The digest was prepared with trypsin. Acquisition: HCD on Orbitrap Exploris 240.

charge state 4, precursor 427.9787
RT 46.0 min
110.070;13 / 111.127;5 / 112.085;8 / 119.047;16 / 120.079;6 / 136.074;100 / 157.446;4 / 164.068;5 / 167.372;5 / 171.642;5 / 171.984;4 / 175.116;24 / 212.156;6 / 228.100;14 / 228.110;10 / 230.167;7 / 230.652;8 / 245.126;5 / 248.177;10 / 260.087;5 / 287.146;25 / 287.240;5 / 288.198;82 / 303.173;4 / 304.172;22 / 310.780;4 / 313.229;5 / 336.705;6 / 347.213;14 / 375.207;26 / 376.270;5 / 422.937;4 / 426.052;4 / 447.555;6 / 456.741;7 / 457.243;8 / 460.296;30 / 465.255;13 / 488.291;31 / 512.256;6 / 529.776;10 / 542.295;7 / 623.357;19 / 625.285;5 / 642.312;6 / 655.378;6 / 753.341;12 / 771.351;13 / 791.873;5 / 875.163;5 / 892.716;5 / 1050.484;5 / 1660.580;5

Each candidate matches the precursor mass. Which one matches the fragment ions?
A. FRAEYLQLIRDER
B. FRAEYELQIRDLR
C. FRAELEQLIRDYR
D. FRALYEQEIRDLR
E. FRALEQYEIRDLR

Choose D, FRALYEQEIRDLR. How many b and y ions does each candidate match? 4 for A, 5 for B, 3 for C, 8 for D and 6 for E.

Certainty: 99%
Assignments: Imm-R-NH3 = 112.085, Imm-F = 120.079, Imm-Y = 136.074, y1+ = 175.116, b2-NH3+ = 287.146, y2+ = 288.198, b2+ = 304.172, y5++ = 336.705, a3+ = 347.213, b3+ = 375.207, y7-NH3++ = 456.741, y7-NH3++ isotope = 457.243, a4+ = 460.296, y7++ = 465.255, b4+ = 488.291, y8++ = 529.776, y4-NH3+ = 542.295, y5-NH3+ = 655.378